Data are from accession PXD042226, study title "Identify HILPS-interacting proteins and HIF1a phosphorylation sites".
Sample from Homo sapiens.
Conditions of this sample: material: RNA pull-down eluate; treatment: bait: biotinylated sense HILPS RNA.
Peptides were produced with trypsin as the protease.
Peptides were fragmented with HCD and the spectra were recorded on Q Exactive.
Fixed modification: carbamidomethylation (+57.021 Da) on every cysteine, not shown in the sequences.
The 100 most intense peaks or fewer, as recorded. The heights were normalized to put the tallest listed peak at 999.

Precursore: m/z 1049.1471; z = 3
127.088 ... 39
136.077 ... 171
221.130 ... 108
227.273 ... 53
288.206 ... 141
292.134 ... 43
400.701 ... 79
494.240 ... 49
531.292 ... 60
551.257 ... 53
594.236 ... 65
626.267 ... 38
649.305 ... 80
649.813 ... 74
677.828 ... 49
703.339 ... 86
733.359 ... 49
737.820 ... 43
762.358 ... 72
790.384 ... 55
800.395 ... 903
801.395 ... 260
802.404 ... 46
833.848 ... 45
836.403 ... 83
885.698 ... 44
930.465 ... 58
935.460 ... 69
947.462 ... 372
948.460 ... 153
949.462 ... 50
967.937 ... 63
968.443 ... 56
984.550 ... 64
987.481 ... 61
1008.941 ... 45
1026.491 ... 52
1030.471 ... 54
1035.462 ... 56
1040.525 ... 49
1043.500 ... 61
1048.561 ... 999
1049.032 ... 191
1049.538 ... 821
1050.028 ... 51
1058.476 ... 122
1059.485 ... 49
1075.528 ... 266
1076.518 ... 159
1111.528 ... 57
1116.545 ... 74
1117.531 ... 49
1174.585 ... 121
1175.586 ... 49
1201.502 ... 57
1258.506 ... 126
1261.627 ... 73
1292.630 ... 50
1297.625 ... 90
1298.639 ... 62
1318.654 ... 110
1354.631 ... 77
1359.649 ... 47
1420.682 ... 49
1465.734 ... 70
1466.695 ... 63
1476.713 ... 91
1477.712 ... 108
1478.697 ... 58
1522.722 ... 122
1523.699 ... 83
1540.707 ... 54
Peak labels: y2 = 288.206 | y4 = 531.292 | y6 = 703.339 | y7 = 800.395 | y7++ = 400.701 | y8 = 947.462 | y9 = 1075.528 | y10 = 1174.585 | y11 = 1261.627 | y12 = 1318.654 | y14 = 1476.713 | y29++ = 1522.722 | b9 = 930.465 | b10 = 987.481 | b10++ = 494.240 | b11 = 1116.545 | b15 = 1540.707 | y9-NH3 = 1058.476 | b14-H2O = 1359.649 | a2 = 221.130 | precursor-NH3+++ = 1043.500 | internal FSG = 292.134 | imm(Y) = 136.077 | y7 M+1 = 801.395 | y7 M+2 = 802.404 | y8 M+1 = 948.460 | y8 M+2 = 949.462 | y9-NH3 M+1 = 1059.485 | y10 M+1 = 1175.586 | y14 M+1 = 1477.712
Assignment: TFSGSLSHLGESSSYQ[+0.9840]GTGSVQFPGDQDLR, 40%; or other, 60%
Neutral mass: 3144.419 Da